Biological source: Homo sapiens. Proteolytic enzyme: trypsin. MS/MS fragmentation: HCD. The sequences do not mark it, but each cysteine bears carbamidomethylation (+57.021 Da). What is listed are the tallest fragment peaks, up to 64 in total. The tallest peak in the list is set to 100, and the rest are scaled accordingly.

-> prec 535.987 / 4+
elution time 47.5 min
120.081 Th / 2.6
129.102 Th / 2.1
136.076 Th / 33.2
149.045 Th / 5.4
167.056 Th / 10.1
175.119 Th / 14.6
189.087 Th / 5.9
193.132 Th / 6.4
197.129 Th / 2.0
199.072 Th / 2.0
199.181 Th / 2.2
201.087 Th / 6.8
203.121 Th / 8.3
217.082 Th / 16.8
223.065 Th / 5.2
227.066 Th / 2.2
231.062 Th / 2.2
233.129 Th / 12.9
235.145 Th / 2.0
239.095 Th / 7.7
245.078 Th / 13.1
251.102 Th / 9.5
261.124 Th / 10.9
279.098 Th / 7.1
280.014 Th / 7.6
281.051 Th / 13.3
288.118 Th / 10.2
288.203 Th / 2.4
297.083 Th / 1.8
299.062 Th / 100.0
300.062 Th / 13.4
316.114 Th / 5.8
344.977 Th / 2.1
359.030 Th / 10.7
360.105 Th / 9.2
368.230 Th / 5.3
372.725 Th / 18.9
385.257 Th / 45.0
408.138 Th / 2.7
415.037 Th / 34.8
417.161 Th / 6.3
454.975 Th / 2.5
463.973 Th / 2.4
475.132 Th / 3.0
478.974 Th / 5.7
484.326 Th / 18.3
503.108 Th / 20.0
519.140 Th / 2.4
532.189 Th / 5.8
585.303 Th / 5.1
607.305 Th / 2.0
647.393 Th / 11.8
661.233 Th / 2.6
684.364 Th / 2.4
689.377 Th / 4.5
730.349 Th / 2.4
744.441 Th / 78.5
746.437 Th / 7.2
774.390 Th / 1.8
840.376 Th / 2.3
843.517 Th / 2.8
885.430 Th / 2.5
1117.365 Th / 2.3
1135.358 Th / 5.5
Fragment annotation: 175.119 [y1], 288.203 [y2], 385.257 [y3], 193.132 [y3 2+], 484.326 [y4], 647.393 [y5], 744.441 [y6], 372.725 [y6 2+], 843.517 [y7], 217.082 [b2], 288.118 [b3], 417.161 [b4], 532.189 [b5], 661.233 [b6], 1135.358 [b10], 368.230 [y3-NH3], 199.072 [b2-H2O], 189.087 [a2], 197.129 [int. VP], 201.087 [int. EA], 227.066 [int. ED-H2O], 231.062 [int. DD], 233.129 [int. PY-CO], 245.078 [int. ED], 251.102 [int. DY-CO], 261.124 [int. PY], 279.098 [int. DY], 316.114 [int. AED], 360.105 [int. DED], 408.138 [int. EDY], 475.132 [int. DEDD], 136.076 [imm(Y)]
Rank 1: SEAEDEDDEDYVPYVPLR
Certainty: very high
Chemical formula: C92H133N21O38; Calculated monoisotopic mass: 2139.9120 Da; Intensity explained: 56%; Cleavages seen: 13 of 17; From protein: Probable ATP-dependent RNA helicase DDX41 (DDX41, Q9UJV9); Location: 23-40; Organism: Homo sapiens; Order taken from the database: S1-E2, D7-D10